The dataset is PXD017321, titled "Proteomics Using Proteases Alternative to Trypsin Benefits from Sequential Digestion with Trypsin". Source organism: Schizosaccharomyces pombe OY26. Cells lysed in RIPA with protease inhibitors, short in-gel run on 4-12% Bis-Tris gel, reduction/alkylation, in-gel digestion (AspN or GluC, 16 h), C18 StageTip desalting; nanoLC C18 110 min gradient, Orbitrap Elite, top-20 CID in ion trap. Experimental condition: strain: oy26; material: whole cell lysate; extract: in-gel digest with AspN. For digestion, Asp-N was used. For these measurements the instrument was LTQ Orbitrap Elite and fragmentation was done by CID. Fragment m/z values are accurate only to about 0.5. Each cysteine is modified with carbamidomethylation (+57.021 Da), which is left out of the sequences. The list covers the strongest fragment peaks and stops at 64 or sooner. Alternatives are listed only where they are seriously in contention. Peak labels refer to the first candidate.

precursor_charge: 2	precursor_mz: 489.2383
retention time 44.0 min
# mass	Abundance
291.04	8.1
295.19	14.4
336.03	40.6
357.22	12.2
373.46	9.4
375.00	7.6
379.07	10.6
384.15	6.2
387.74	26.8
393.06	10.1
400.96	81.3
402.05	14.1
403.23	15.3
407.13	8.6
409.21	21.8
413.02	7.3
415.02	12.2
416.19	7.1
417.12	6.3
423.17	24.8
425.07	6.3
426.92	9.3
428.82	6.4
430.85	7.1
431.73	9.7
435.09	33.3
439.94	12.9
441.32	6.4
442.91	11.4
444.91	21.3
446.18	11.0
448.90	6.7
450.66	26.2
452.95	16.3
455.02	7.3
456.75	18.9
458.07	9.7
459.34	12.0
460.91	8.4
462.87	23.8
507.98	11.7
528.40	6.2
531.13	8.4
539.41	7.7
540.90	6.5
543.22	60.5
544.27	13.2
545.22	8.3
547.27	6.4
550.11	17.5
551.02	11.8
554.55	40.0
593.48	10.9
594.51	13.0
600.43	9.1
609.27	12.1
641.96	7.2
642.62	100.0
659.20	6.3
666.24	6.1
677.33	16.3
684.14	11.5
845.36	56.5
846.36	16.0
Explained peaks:
y5 543.22
b8 845.36
b3 336.03
b4 435.09
b6 677.33
b8 iso1 846.36
y7(2+) 403.23
y5 iso1 544.27
y4 415.02
y8(2+) 431.73
b6-H2O 659.20
Sequences that fit:
1. DGYVKNPAN (very high, 99%)
Molecular formula: C42H64N12O15
Bond coverage: 7 of 8
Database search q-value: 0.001
Protein match: Eukaryotic translation initiation factor 3 subunit D (moe1, O94236)
Location: 401-409
Organism: Schizosaccharomyces pombe
Precursor neutral mass: 976.462 Da
Order taken from the database: P7-A8